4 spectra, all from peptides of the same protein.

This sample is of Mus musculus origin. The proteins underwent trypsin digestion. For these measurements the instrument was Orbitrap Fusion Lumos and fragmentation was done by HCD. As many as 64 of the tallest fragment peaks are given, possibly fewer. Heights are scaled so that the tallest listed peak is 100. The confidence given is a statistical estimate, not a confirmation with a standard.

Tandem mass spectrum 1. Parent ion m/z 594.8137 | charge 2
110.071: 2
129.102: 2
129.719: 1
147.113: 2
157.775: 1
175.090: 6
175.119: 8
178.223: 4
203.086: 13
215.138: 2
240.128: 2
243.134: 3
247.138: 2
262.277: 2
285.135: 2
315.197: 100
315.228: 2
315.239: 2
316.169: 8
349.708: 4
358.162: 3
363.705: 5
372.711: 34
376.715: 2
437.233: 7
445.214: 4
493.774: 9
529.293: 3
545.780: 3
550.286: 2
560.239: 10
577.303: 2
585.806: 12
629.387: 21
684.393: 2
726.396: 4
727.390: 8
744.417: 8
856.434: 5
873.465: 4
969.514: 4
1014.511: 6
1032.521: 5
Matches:
1. MALEN(deam)GGLARR: very high, 99%
Annotation:
mz,ion
175.090,a2+
175.119,y1+
203.086,b2+
215.138,int. LE-CO
243.134,int. LE
315.197,y6++
316.169,b3+
358.162,int. LEN(deam)
372.711,y7++
437.233,y8++
445.214,b4+
493.774,y9++
529.293,y10++
560.239,b5+
585.806,prec-H2O++
629.387,y6+
727.390,y7-NH3+
744.417,y7+
856.434,y8-NH3+
873.465,y8+
969.514,y9-NH3+
1014.511,b10+

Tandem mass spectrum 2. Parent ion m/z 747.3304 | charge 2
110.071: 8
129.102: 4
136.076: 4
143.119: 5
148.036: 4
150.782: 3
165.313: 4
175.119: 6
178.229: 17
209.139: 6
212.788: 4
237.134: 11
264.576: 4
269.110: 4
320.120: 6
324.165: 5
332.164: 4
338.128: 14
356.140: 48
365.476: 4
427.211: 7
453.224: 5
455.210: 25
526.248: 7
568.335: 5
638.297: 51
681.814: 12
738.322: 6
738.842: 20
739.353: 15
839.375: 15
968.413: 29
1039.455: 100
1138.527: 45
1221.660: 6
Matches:
1. MSHVAEQEEMFR: very high, 99%
Annotation:
mz,ion
110.071,H immonium
175.119,y1+
209.139,int. HV-CO
237.134,int. HV
338.128,b3-H2O+
356.140,b3+
427.211,a4+
453.224,y3+
455.210,b4+
526.248,b5+
638.297,y10++
681.814,y11++
738.322,prec-H2O++
839.375,y6+
968.413,y7+
1039.455,y8+
1138.527,y9+

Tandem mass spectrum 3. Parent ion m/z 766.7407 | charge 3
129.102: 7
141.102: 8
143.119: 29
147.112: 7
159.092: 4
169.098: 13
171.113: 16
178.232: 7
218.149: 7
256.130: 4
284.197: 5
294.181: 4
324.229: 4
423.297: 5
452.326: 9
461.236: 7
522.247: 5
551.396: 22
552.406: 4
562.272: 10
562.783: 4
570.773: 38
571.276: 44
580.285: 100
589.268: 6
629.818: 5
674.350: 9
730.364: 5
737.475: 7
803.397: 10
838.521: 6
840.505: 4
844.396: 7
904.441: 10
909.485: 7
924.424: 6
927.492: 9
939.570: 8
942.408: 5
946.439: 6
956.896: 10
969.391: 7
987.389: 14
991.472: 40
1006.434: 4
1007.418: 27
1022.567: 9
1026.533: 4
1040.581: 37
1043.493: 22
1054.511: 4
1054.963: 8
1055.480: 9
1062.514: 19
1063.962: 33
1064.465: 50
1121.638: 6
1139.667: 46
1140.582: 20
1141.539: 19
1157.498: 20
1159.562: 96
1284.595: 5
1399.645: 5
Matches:
1. EATTWKPLLVPASTENVNEAK: very high, 99%
Annotation:
mz,ion
129.102,y1-H2O+
141.102,int. PA-CO
147.112,y1+
159.092,W immonium
169.098,int. PA
218.149,y2+
256.130,int. PAS
324.229,int. PLL
423.297,int. PLLV
452.326,int. KPLL
461.236,y4+
571.276,y11-H2O++
580.285,y11++
589.268,b5+
629.818,y12++
674.350,y6+
803.397,y7+
904.441,y8+
909.485,b8-H2O+
927.492,b8+
991.472,y9+
1022.567,b9-H2O+
1040.581,b9+
1062.514,y10+
1121.638,b10-H2O+
1139.667,b10+
1141.539,y11-H2O+
1159.562,y11+

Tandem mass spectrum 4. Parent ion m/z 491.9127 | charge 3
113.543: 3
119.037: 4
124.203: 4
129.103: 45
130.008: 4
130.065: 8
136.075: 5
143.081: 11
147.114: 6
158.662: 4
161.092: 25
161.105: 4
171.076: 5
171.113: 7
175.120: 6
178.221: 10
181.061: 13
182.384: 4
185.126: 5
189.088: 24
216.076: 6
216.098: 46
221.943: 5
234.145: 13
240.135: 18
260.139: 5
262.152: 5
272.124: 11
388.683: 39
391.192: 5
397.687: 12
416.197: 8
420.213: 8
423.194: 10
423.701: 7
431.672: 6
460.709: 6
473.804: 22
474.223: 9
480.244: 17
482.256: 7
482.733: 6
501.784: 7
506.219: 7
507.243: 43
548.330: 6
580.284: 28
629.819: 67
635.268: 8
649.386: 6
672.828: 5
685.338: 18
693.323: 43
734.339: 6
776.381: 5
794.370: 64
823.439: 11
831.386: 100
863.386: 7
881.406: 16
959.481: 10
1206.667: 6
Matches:
1. SQVAEKPVEDESR: very high, 99%
Annotation:
mz,ion
175.120,y1+
216.098,b2+
262.152,y2+
391.192,y3+
416.197,y7++
420.213,y11+++
480.244,y8++
506.219,y4+
580.284,y10++
629.819,y11++
635.268,y5+
685.338,y12-NH3++
734.339,y6+
831.386,y7+
959.481,y8+

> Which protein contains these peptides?
Inter-alpha-trypsin inhibitor heavy chain H4 (ITIH4, Q3T052, Bos taurus).

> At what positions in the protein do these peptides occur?
EATTWKPLLVPASTENVNEAK (319-339), MALENGGLARR (430-440), MSHVAEQEEMFR (524-535), SQVAEKPVEDESR (603-615).

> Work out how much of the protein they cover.
Out of 916 residues, 57; that is 6%.